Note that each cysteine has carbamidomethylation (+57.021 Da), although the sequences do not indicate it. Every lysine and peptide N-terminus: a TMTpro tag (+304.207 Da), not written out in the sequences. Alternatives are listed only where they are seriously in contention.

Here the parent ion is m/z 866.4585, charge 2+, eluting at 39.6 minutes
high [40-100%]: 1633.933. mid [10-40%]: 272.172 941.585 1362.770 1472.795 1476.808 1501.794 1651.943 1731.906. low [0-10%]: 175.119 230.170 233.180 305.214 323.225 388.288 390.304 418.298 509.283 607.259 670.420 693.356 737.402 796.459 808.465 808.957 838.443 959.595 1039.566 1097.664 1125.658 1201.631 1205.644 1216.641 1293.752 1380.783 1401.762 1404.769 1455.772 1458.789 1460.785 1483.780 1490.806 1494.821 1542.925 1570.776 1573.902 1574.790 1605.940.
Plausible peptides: {"LCDKPAS[+79.9663]PR": "99%"}
Matched intensity: 29%; Protein match: Disks large homolog 2 (Dlg2, Q63622); Location: 354-362; Order not shown by the fragments: C2-D3, P5-A6
Fragment matches: 175.12 (y1), 272.17 (y2), 607.26 (y5), 1039.57 (y6), 418.30 (b1), 693.36 (b3), 1125.66 (b4), 1293.75 (b6), 509.28 (y5-H3PO4), 941.59 (y6-H3PO4), 1216.64 (y8-H3PO4), 1362.77 (b7-H3PO4), 390.30 (a1), 1097.66 (a4), 1731.91 (prec), 305.21 (whole tag)

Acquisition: Sample: Rattus norvegicus. Sample conditions: material: hippocampus; time: aged (70 weeks old at start); tmt mix: ethanol gavage and water gavage rats; fraction: 2. Proteins were cut into peptides with trypsin. The peptides were measured on Q Exactive HF.